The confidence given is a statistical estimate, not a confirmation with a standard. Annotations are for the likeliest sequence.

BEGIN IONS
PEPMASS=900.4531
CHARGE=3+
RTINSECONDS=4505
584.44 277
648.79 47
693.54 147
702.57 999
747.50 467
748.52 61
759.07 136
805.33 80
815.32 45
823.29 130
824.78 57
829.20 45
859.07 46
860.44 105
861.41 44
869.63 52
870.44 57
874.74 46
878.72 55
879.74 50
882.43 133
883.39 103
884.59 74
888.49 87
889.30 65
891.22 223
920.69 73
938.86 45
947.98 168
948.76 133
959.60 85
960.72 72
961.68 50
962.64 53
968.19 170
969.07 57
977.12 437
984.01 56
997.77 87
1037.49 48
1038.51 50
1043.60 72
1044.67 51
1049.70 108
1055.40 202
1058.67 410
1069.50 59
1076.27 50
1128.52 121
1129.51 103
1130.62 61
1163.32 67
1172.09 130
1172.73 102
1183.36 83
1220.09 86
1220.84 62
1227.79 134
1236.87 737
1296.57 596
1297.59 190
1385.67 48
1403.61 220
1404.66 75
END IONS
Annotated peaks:
* 584.44 = y6
* 747.50 = y7 +Y
* 860.44 = y8 +L
* 1403.61 = y13
* 702.57 = y13^2
* 759.07 = y14^2 +I
* 823.29 = y15^2 +K
* 947.98 = y17^2 +SY
* 997.77 = y18^2 +V
* 1128.52 = y20^2 +FD
* 1172.09 = y21^2 +S
* 1236.87 = y22^2 +E
* 805.33 = b7
* 1055.40 = b9 +SY
* 1183.36 = b10 +K
* 1296.57 = b11 +I
* 648.79 = b11^2
* 977.12 = b17^2
* 1058.67 = b18^2 +Y
* 1220.09 = b21^2 +PLL
* 1385.67 = y13-18
* 1227.79 = y22-18^2
* 1037.49 = b9-18
* 748.52 = y7 13C
* 861.41 = y8 13C
* 1297.59 = b11 13C
* 1404.66 = y13 13C
Likeliest peptide: NIESFDVSYKIPDDDTLYPLLGGK
Estimated confidence: 0.99
Modified residues: none
Molecular formula: C123H187N27O41
Matched intensity: 68%
Backbone bonds with an ion: 12 of 23
Species: Magallana gigas
Precursor neutral mass: 2698.337 Da
Order not shown by the fragments: N1-I2, F5-D6, S8-Y9, P12-T16, P19-L21, G22-K24

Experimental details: Taxon: Magallana gigas. Experimental condition: material: gill mitochondria. Peptides were generated by digestion with trypsin. How were the ions fragmented? By CID. The fragment scans are low resolution (about ±0.5 m/z).